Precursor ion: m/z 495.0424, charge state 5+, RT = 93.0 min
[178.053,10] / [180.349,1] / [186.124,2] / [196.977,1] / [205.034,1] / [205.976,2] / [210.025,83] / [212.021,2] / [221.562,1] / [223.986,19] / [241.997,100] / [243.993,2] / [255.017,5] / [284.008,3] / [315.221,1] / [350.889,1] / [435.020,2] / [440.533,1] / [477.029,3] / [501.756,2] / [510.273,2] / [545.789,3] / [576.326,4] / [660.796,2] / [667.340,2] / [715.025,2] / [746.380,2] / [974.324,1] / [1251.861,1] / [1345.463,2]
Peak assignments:
mz,ion
510.273,y8^2+
545.789,y9^2+ +A
667.340,y11^2+ +GW
746.380,y13^2+ +GT
715.025,y19^3+
501.756,y8-NH3^2+
186.124,a2
Likeliest peptide: NVDSAAREHGTGWAQLRNEFGR
ID confidence: 60%
Could also be: none
Precursor neutral mass: 2470.176 Da

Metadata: The study covers Leishmania tarentolae and Trypanosoma cruzi cruzi. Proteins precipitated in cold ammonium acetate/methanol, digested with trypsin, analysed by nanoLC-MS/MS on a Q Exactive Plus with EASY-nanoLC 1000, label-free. enzyme=trypsin.